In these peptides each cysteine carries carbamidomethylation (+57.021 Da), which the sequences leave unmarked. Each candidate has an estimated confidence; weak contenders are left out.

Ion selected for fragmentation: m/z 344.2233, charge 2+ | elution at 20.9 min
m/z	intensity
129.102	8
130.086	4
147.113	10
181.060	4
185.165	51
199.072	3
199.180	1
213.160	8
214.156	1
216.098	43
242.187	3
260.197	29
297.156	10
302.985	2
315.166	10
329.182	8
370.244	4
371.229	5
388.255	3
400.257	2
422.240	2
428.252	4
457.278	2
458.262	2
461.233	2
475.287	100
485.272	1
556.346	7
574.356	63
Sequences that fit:
- IVSQIK (possible, 45%)
- IVSQLK (possible, 45%)
Observed mass: 686.432 Da
Marked peaks (first sequence): 147.113: y1 | 260.197: y2 | 388.255: y3 | 475.287: y4 | 574.356: y5 | 213.160: b2 | 428.252: b4 | 129.102: y1-H2O | 130.086: y1-NH3 | 242.187: y2-H2O | 370.244: y3-H2O | 371.229: y3-NH3 | 457.278: y4-H2O | 458.262: y4-NH3 | 556.346: y5-H2O | 185.165: a2 | 400.257: a4 | 216.098: int(SQ) | 297.156: int(VSQ-H2O) | 315.166: int(VSQ) | 329.182: int(SQI)

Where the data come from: The sample was taken from Homo sapiens. Proteins were subjected to digestion with trypsin. MS2 fragmentation method: HCD.